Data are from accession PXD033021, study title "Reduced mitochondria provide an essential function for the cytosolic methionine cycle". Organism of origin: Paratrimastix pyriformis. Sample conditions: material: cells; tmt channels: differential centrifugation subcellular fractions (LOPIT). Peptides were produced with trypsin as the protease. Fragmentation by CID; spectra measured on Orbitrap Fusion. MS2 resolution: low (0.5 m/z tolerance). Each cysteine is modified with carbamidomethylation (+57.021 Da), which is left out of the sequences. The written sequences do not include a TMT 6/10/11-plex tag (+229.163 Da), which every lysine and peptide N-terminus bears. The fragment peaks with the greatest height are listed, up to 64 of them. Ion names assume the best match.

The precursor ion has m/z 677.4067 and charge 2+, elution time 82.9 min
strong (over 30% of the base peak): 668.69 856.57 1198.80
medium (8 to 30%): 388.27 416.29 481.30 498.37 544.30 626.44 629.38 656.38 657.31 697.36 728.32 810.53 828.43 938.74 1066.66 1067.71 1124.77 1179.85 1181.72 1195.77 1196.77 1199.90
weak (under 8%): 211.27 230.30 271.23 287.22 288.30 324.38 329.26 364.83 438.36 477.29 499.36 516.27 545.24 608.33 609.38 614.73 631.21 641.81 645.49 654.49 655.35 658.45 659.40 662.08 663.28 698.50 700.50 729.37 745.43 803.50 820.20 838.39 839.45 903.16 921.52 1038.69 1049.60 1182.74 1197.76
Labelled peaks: y4 (498.37), y5 +Q (626.44), y6 +A (697.36), y7 +L (810.53), y8 +Q (938.74), b1 +G (287.22), b2 +E (416.29), b3 +Q (544.30), b4 +L (657.31), b5 +A (728.32), b6 +Q (856.57), b8 +PI (1066.66), b9 +L (1179.85), y2-NH3 (271.23), y4-NH3 (481.30), y5-NH3 (609.38), y8-NH3 (921.52), b6-H2O (838.39), a2 (388.27), a3 (516.27), a4 (629.38), a5 (700.50), a6 (828.43), a8 (1038.69), prec-H2O²⁺ (668.69), y4 iso1 (499.36), b3 iso1 (545.24), b4 iso1 (658.45), y6 iso1 (698.50), b5 iso1 (729.37)
Matches: {"GEQLAQPILR": 0.99}
Chemical formula: C57[13C]4H105N16[15N]O17 | Precursor mass error: +0.7 ppm | Backbone bonds with an ion: 8 of 9 | Protein: Proteasome subunit beta (PAPYR_6071, A0ABQ8UJX6) | Protein's organism: Paratrimastix pyriformis | Observed mass: 1352.799 Da | Peptide ends: one end was not made by the enzyme